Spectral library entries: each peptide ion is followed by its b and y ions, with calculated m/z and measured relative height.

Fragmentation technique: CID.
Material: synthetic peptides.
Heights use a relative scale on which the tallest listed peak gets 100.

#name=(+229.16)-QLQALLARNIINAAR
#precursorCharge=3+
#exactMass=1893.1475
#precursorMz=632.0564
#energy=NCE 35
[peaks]
(246.156 2) [y(2)], (317.193 3) [y(3)], (358.229 16) [b(1)], (431.236 8) [y(4)], (464.278 3) [y(8) 2+], (471.313 10) [b(2)]
(499.796 5) [y(9) 2+], (544.320 26) [y(5)], (556.338 5) [y(10) 2+], (562.361 25) [b(8) 2+], (599.371 25) [b(3)], (612.880 5) [y(11) 2+]
(619.383 26) [b(9) 2+], (648.399 10) [y(12) 2+], (657.404 15) [y(6)], (670.409 41) [b(4)], (675.925 39) [b(10) 2+], (712.428 16) [y(13) 2+]
(732.467 39) [b(11) 2+], (768.970 51) [y(14) 2+], (771.447 36) [y(7)], (783.493 38) [b(5)], (789.488 100) [b(12) 2+], (825.007 80) [b(13) 2+]
(860.525 87) [b(14) 2+], (896.577 13) [b(6)], (967.614 7) [b(7)]

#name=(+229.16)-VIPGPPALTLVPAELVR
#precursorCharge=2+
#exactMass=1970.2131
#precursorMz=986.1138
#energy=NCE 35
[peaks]
(329.239 13) [b(1)], (387.271 1) [y(3)], (442.323 34) [b(2)], (596.397 5) [b(4)], (684.404 19) [y(6)], (688.419 12) [y(13) 2+]
(693.450 1) [b(5)], (716.930 2) [y(14) 2+], (765.456 9) [y(15) 2+], (783.472 4) [y(7)], (821.998 10) [y(16) 2+], (896.556 4) [y(8)]
(974.624 2) [b(8)], (997.604 5) [y(9)], (1075.671 4) [b(9)], (1110.688 6) [y(10)], (1181.725 2) [y(11)], (1188.755 5) [b(10)]
(1278.778 5) [y(12)], (1287.824 11) [b(11)], (1375.831 11) [y(13)], (1432.852 6) [y(14)], (1529.905 100) [y(15)], (1584.956 2) [b(14)]
(1642.989 10) [y(16)], (1797.109 2) [b(16)]

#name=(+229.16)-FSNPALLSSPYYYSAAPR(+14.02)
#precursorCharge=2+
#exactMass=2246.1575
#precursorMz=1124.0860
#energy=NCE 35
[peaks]
(357.224 1) [y(3)], (377.239 9) [b(1)], (428.262 2) [y(4)], (464.271 12) [b(2)], (515.294 4) [y(5)], (551.272 1) [y(9) 2+]
(578.314 53) [b(3)], (675.366 13) [b(4)], (678.357 5) [y(6)], (746.403 48) [b(5)], (841.420 5) [y(7)], (859.488 81) [b(6)]
(972.572 77) [b(7)], (1004.484 3) [y(8)], (1059.604 34) [b(8)], (1101.536 60) [y(9)], (1146.636 21) [b(9)], (1188.568 41) [y(10)]
(1275.600 100) [y(11)], (1388.684 69) [y(12)], (1406.752 5) [b(11)], (1501.769 33) [y(13)], (1569.815 6) [b(12)], (1572.806 8) [y(14)]
(1669.858 76) [y(15)], (1732.878 5) [b(13)], (1783.901 11) [y(16)], (1819.910 2) [b(14)], (1870.933 16) [y(17)], (1890.948 4) [b(15)]
(1961.985 10) [b(16)]

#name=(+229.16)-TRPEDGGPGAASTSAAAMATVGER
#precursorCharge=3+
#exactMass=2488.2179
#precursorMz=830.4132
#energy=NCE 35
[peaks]
(304.162 2) [y(2)], (331.218 2) [b(1)], (357.211 10) [b(4) 2+], (361.183 8) [y(3)], (382.192 2) [y(7) 2+], (414.724 85) [b(5) 2+]
(443.235 7) [b(6) 2+], (453.229 2) [y(9) 2+], (460.251 9) [y(4)], (471.746 9) [b(7) 2+], (487.319 10) [b(2)], (488.748 3) [y(10) 2+]
(520.272 1) [b(8) 2+], (532.264 3) [y(11) 2+], (548.783 2) [b(9) 2+], (561.299 26) [y(5)], (582.788 1) [y(12) 2+], (584.372 79) [b(3)]
(619.820 66) [b(11) 2+], (626.304 1) [y(13) 2+], (632.336 49) [y(6)], (661.822 2) [y(14) 2+], (663.336 1) [b(12) 2+], (697.341 6) [y(15) 2+]
(713.414 3) [b(4)], (713.860 36) [b(13) 2+], (757.376 56) [b(14) 2+], (763.377 69) [y(7)], (792.894 88) [b(15) 2+], (802.888 7) [y(18) 2+]
(834.414 41) [y(8)], (863.932 100) [b(17) 2+], (885.463 5) [b(6)], (888.913 4) [y(20) 2+], (905.451 86) [y(9)], (929.452 23) [b(18) 2+]
(942.484 13) [b(7)], (953.434 3) [y(21) 2+], (964.970 19) [b(19) 2+], (976.488 54) [y(10)], (1001.960 4) [y(22) 2+], (1039.537 2) [b(8)]
(1063.520 62) [y(11)], (1065.028 27) [b(21) 2+], (1080.011 3) [y(23) 2+], (1093.539 10) [b(22) 2+], (1096.558 6) [b(9)], (1158.060 14) [b(23) 2+]
(1164.568 32) [y(12)], (1167.596 28) [b(10)], (1238.633 12) [b(11)], (1251.600 41) [y(13)], (1322.637 15) [y(14)], (1325.665 6) [b(12)]
(1393.674 3) [y(15)], (1426.712 2) [b(13)], (1450.695 3) [y(16)], (1513.744 1) [b(14)], (1547.748 2) [y(17)], (1584.781 1) [b(15)]
(1604.770 1) [y(18)], (1655.819 1) [b(16)], (1661.791 30) [y(19)], (1726.856 1) [b(17)], (1776.818 1) [y(20)]

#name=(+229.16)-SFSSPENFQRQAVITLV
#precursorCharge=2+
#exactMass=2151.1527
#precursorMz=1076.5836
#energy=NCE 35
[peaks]
(317.202 1) [b(1)], (464.271 6) [b(2)], (551.303 7) [b(3)], (638.335 18) [b(4)], (705.354 7) [b(10) 2+], (735.387 3) [b(5)]
(743.466 4) [y(7)], (757.920 1) [y(13) 2+], (769.383 9) [b(11) 2+], (801.436 3) [y(14) 2+], (804.902 37) [b(12) 2+], (844.952 6) [y(15) 2+]
(854.436 78) [b(13) 2+], (864.430 12) [b(6)], (899.567 9) [y(8)], (910.978 100) [b(14) 2+], (918.486 4) [y(16) 2+], (961.502 100) [b(15) 2+]
(978.473 9) [b(7)], (1018.044 62) [b(16) 2+], (1027.626 38) [y(9)], (1125.541 9) [b(8)], (1174.694 6) [y(10)], (1253.600 7) [b(9)]
(1288.737 13) [y(11)], (1409.701 4) [b(10)], (1417.780 3) [y(12)], (1514.833 29) [y(13)], (1537.760 1) [b(11)], (1601.865 7) [y(14)]
(1608.797 6) [b(12)], (1688.897 6) [y(15)], (1707.865 7) [b(13)], (1820.949 7) [b(14)], (1835.965 6) [y(16)]

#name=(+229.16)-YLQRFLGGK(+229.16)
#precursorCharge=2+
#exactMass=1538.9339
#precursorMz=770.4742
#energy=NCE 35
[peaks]
(375.739 1) [y(5) 2+], (376.276 73) [y(1)], (393.234 51) [b(1)], (433.297 28) [y(2)], (453.790 9) [y(6) 2+], (469.276 4) [b(5) 2+]
(490.319 87) [y(3)], (506.318 43) [b(2)], (517.819 11) [y(7) 2+], (525.819 6) [b(6) 2+], (554.329 5) [b(7) 2+], (574.361 32) [y(8) 2+]
(582.840 16) [b(8) 2+], (603.403 48) [y(4)], (634.376 42) [b(3)], (750.471 100) [y(5)], (790.477 41) [b(4)], (906.572 19) [y(6)]
(937.546 19) [b(5)], (1034.631 25) [y(7)], (1050.630 38) [b(6)], (1107.651 15) [b(7)], (1147.715 39) [y(8)], (1164.673 51) [b(8)]

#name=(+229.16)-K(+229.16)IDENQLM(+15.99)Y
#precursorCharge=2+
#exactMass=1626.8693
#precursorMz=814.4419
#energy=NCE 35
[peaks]
(329.117 3) [y(2)], (442.201 3) [y(3)], (472.794 3) [b(4) 2+], (529.816 6) [b(5) 2+], (587.428 9) [b(1)], (593.845 45) [b(6) 2+]
(650.387 94) [b(7) 2+], (700.512 12) [b(2)], (723.905 100) [b(8) 2+], (944.582 6) [b(4)], (1058.625 9) [b(5)], (1186.683 12) [b(6)]
(1299.767 15) [b(7)]

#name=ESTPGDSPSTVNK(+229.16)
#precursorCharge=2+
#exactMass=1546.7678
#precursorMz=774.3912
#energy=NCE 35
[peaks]
(376.276 5) [y(1)], (437.763 2) [y(6) 2+], (481.279 2) [y(7) 2+], (490.319 24) [y(2)], (587.231 5) [b(6)], (589.387 6) [y(3)]
(615.830 100) [y(10) 2+], (666.354 20) [y(11) 2+], (674.263 5) [b(7)], (690.435 4) [y(4)], (874.520 28) [y(6)], (959.395 1) [b(10)]
(961.552 17) [y(7)], (1058.464 5) [b(11)], (1076.578 1) [y(8)], (1133.600 1) [y(9)], (1172.507 2) [b(12)], (1230.653 3) [y(10)]

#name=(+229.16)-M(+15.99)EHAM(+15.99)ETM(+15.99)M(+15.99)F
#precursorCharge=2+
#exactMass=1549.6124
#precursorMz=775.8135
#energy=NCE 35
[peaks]
(313.122 25) [y(2)], (377.206 3) [b(1)], (431.193 3) [b(5) 2+], (460.157 25) [y(3)], (495.715 7) [b(6) 2+], (506.248 11) [b(2)]
(523.193 2) [y(8) 2+], (546.239 18) [b(7) 2+], (561.205 24) [y(4)], (587.714 43) [y(9) 2+], (619.756 52) [b(8) 2+], (643.307 34) [b(3)]
(690.247 6) [y(5)], (693.274 100) [b(9) 2+], (714.344 39) [b(4)], (837.283 18) [y(6)], (861.380 33) [b(5)], (908.320 19) [y(7)]
(990.422 44) [b(6)], (1045.379 8) [y(8)], (1091.470 29) [b(7)], (1174.421 15) [y(9)], (1238.505 19) [b(8)]

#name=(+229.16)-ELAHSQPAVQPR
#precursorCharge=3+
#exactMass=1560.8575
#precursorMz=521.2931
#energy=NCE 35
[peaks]
(272.172 2) [y(2)], (334.198 16) [y(6) 2+], (340.700 27) [b(4) 2+], (359.213 1) [b(1)], (384.216 32) [b(5) 2+], (400.230 5) [y(3)]
(441.743 1) [y(8) 2+], (448.245 37) [b(6) 2+], (472.297 3) [b(2)], (496.772 4) [b(7) 2+], (499.299 9) [y(4)], (510.273 30) [y(9) 2+]
(532.290 2) [b(8) 2+], (543.334 21) [b(3)], (570.336 6) [y(5)], (581.825 3) [b(9) 2+], (645.854 4) [b(10) 2+], (667.389 100) [y(6)]
(680.393 16) [b(4)], (767.425 6) [b(5)], (795.447 7) [y(7)], (882.479 8) [y(8)], (895.484 4) [b(6)]

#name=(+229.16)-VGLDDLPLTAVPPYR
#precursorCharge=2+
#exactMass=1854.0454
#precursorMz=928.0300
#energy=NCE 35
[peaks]
(329.239 8) [b(1)], (386.260 7) [b(2)], (435.235 2) [y(3)], (458.766 4) [y(8) 2+], (499.344 7) [b(3)], (532.288 50) [y(4)]
(614.371 45) [b(4)], (621.348 1) [y(11) 2+], (631.356 8) [y(5)], (678.862 3) [y(12) 2+], (702.393 8) [y(6)], (729.398 98) [b(5)]
(735.404 7) [y(13) 2+], (763.914 1) [y(14) 2+], (803.441 7) [y(7)], (842.482 35) [b(6)], (916.525 3) [y(8)], (939.535 2) [b(7)]
(1013.578 42) [y(9)], (1052.619 8) [b(8)], (1126.662 100) [y(10)], (1153.667 11) [b(9)], (1224.704 21) [b(10)], (1241.689 49) [y(11)]
(1323.772 58) [b(11)], (1356.716 12) [y(12)], (1469.800 4) [y(13)], (1526.821 23) [y(14)], (1680.941 5) [b(14)]

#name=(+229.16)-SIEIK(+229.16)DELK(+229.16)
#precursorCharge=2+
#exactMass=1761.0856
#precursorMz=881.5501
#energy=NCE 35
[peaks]
(317.202 4) [b(1)], (367.218 6) [y(4) 2+], (376.276 50) [y(1)], (430.286 8) [b(2)], (489.360 23) [y(2)], (515.339 5) [b(5) 2+]
(545.847 10) [y(5) 2+], (559.329 30) [b(3)], (572.853 31) [b(6) 2+], (602.389 17) [y(6) 2+], (618.402 59) [y(3)], (637.374 15) [b(7) 2+]
(666.911 9) [y(7) 2+], (672.413 16) [b(4)], (693.916 5) [b(8) 2+], (723.453 13) [y(8) 2+], (733.429 22) [y(4)], (1029.671 16) [b(5)]
(1090.687 18) [y(5)], (1144.698 100) [b(6)], (1203.771 18) [y(6)], (1273.740 28) [b(7)], (1332.814 10) [y(7)], (1386.824 27) [b(8)]
(1445.898 7) [y(8)]